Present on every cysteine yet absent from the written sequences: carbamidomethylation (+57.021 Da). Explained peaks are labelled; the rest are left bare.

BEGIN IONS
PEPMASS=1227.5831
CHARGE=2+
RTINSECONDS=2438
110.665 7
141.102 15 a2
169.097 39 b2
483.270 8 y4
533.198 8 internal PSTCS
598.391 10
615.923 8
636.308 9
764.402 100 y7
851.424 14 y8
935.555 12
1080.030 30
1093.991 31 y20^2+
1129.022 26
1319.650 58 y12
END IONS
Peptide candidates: {"APVPSTCSSTFPEELSPPSHQAK": "high, 90%"}
Modified residues: only the fixed ones
Calculated mass: 2453.1533 Da
Precursor mass error: -0.7 ppm
Bonds covered: 6 of 22
Protein: Nuclear mitotic apparatus protein 1 (NUMA1, Q14980)
Position in protein: 154-176
Precursor neutral mass: 2453.152 Da

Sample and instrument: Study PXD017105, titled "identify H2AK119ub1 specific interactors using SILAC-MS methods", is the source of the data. Source organism: Homo sapiens. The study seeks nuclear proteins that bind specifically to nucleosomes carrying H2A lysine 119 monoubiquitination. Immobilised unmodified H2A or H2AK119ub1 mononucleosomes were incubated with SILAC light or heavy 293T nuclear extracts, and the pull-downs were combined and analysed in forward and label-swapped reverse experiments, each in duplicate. Recorded for this sample: strain: HEK293T; material: nuclear extract pull-down; extract: mononucleosome pull-down, in-gel digest; bait: H2AK119ub1 mononucleosome and unmodified H2A mononucleosome mixed. Protease for the digest: trypsin. The spectra come from Q Exactive, and fragmentation was by HCD.